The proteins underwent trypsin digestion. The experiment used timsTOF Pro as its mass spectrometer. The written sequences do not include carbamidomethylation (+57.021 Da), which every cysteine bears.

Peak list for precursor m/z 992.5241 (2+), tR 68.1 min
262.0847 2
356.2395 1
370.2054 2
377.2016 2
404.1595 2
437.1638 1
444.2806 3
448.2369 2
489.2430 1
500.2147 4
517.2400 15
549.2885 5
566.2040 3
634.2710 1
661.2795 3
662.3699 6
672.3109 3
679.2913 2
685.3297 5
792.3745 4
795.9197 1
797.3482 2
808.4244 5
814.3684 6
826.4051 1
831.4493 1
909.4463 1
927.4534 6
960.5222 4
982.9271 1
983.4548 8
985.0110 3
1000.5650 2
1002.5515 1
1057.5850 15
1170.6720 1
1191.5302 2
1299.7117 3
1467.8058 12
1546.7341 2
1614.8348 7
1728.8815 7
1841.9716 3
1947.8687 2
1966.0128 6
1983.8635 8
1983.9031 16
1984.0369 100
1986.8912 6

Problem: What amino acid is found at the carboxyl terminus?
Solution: Lysine (K).

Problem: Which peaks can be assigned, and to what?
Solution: 377.2016 is y3, 448.2369 is y4, 549.2885 is y5, 662.3699 is y6, 1000.5650 is y9, 1057.5850 is y10, 1170.6720 is y11, 1299.7117 is y12, 1467.8058 is y14, 1614.8348 is y15, 1728.8815 is y16, 1841.9716 is y17, 370.2054 is b4, 517.2400 is b5, 685.3297 is b7, 814.3684 is b8, 927.4534 is b9, 500.2147 is b5-17, 797.3482 is b8-17, 909.4463 is b9-18, 960.5222 is p-64(2+), 1984.0369 is p

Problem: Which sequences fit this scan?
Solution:
- AAINM[Oxidation]PAELGPQIITAETK, confident, 99%

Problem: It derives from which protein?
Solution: Venom factor isoform X1 (LOC106592053, A0ABM3DZ83, Salmo salar), residues 446 to 464.

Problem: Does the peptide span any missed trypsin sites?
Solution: No.